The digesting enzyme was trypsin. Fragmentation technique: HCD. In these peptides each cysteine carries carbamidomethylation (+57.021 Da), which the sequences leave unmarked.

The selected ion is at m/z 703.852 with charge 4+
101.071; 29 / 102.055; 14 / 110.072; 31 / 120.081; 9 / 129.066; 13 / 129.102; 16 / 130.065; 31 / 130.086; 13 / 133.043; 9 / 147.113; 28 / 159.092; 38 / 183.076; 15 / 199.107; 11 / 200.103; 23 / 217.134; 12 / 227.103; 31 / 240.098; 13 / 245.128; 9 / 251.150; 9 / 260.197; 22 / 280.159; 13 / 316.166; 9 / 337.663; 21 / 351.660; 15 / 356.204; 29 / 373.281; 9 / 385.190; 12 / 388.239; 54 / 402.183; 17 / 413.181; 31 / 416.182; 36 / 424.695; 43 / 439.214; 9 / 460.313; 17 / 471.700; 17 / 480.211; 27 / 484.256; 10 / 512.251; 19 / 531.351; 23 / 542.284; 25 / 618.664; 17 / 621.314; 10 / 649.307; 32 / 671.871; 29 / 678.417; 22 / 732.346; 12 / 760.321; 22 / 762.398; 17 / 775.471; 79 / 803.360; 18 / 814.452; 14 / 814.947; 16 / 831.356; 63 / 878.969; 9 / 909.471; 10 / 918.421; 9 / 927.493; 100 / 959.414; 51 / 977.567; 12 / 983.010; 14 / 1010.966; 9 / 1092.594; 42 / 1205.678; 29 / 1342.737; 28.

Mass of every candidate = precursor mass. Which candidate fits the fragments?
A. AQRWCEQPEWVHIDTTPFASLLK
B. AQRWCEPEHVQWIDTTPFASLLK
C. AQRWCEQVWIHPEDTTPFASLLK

The answer is AQRWCEQPEWVHIDTTPFASLLK, option A. b and y ions with a match: 26 for A, 18 for B and 21 for C.

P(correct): 99%
Peaks accounted for: 147.113 is y1, 260.197 is y2, 373.281 is y3, 460.313 is y4, 531.351 is y5, 678.417 is y6, 775.471 is y7, 388.239 is y7^2+, 977.567 is y9, 1092.594 is y10, 1205.678 is y11, 1342.737 is y12, 671.871 is y12^2+, 814.452 is y14^2+, 878.969 is y15^2+, 927.493 is y16^2+, 618.664 is y16^3+, 200.103 is b2, 356.204 is b3, 542.284 is b4, 351.660 is b5^2+, 831.356 is b6, 416.182 is b6^2+, 959.414 is b7, 480.211 is b7^2+, 918.421 is b14^2+, 129.102 is y1-H2O, 130.086 is y1-NH3, 983.010 is y17-NH3^2+, 183.076 is b2-NH3, 471.700 is b7-NH3^2+, 803.360 is a6, 199.107 is internal-TP, 217.134 is internal-PF-CO, 227.103 is internal-PE, 245.128 is internal-PF, 251.150 is internal-HI, 316.166 is internal-PFA, 413.181 is internal-PEW, 512.251 is internal-PEWV, 649.307 is internal-PEWVH, 762.398 is internal-PEWVHI, 101.071 is Q immonium, 102.055 is E immonium, 110.072 is H immonium, 120.081 is F immonium, 133.043 is C(cam) immonium, 159.092 is W immonium, 814.947 is y14^2+ isotope